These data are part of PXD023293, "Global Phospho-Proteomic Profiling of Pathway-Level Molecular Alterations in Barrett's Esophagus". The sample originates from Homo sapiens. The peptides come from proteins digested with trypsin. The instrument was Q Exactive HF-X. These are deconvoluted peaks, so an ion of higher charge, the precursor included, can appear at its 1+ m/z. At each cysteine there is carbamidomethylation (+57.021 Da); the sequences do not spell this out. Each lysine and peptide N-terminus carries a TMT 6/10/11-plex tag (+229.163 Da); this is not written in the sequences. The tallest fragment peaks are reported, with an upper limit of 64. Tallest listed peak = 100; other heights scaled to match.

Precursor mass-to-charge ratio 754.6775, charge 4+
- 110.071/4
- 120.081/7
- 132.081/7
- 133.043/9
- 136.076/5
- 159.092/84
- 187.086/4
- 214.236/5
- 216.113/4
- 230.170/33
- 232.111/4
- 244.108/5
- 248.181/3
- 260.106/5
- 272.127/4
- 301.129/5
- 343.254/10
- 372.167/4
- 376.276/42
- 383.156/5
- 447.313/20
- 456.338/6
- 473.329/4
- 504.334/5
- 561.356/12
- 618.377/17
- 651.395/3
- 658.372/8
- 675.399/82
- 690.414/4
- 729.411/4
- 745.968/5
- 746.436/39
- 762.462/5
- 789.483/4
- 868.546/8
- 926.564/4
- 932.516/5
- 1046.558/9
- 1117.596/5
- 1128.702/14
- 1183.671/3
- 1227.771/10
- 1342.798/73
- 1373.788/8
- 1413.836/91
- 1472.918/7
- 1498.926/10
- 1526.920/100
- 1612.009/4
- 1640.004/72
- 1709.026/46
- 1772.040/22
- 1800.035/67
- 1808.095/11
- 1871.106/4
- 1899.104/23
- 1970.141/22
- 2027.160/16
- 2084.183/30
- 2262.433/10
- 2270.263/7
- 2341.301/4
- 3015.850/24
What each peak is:
133.043 → immonium C(cam)
159.092 → immonium W
216.113 → int(GW-CO)
230.170 → intact tag
232.111 → int(CV-CO)
244.108 → int(GW)
260.106 → int(CV)
301.129 → int(GGW)
343.254 → b1
372.167 → int(AGGW)
376.276 → y1
447.313 → y2
456.338 → b2
561.356 → y3
618.377 → y4
658.372 → y5-NH3
675.399 → y5
729.411 → y6-NH3
746.436 → y6
932.516 → y7
1046.558 → y9
1117.596 → y10
1128.702 → b6
1227.771 → b7
1342.798 → b8
1413.836 → b9
1498.926 → a10
1526.920 → b10
1612.009 → a11
1640.004 → b11
1772.040 → a12
1800.035 → b12
1871.106 → a13
1899.104 → b13
1970.141 → b14
2027.160 → b15
2084.183 → b16
2270.263 → b17
2341.301 → b18
Call: LLGEEKVDAILCVAGGWAGGNAK (almost certain)
Molecular formula: C126[13C]12H226N31[15N]3O38S
Theoretical neutral mass: 3014.6832 Da
Share of listed intensity explained: 83%
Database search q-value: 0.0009
Protein match: Dihydropteridine reductase (QDPR, P09417)
Position in protein: 74-96
Species: Homo sapiens
Neutral mass: 3014.681 Da
Order not shown by the fragments: G3-K6